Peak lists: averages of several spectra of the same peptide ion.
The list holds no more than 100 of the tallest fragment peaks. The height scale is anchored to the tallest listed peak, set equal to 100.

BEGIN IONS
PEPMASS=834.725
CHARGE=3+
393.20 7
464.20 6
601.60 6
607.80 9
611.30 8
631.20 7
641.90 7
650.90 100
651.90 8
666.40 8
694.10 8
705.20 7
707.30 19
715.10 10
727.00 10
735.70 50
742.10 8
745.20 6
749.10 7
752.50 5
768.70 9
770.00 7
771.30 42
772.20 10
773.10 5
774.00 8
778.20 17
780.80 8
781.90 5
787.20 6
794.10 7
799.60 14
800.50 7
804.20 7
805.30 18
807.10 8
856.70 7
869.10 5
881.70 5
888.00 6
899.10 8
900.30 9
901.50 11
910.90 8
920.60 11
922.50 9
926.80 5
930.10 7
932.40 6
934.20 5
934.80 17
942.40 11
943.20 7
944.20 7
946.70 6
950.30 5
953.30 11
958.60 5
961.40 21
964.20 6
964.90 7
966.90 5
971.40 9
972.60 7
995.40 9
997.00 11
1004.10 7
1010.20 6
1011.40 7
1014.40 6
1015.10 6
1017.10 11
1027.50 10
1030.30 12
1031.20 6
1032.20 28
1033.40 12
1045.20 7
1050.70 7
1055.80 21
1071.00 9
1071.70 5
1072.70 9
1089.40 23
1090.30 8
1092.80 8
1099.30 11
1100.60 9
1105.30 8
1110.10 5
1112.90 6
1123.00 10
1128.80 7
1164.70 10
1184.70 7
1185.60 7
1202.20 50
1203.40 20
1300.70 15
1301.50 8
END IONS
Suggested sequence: SAVNAEEFLAGLPNFDSEFASMR
How sure: 99%
Not ruled out: n/a
Modifications: none
Calculated mass: 2501.1533 Da
Matched intensity: 33%
Taxon: Schizosaccharomyces pombe
Peak annotations:
y3 +SMR	393.20
y4 +A	464.20
y5 +F	611.30
y8 +DSE	942.40
y11^2 +PNF	650.90
y13^2 +GL	735.70
y14^2 +A	771.30
y16^2 +FL	901.50
y18^2 +EE	1030.30
y20^2 +NA	1123.00
b9	961.40
b20^2	1055.80
b21^2 +S	1099.30
b22^2 +M	1164.70
b10-H2O	1014.40
y12^2 or b14^2	707.30
y9 or b11	1089.40

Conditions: The sample under study is from Schizosaccharomyces pombe. Fragmentation was done with CID. MS2 resolution: low (0.5 m/z tolerance).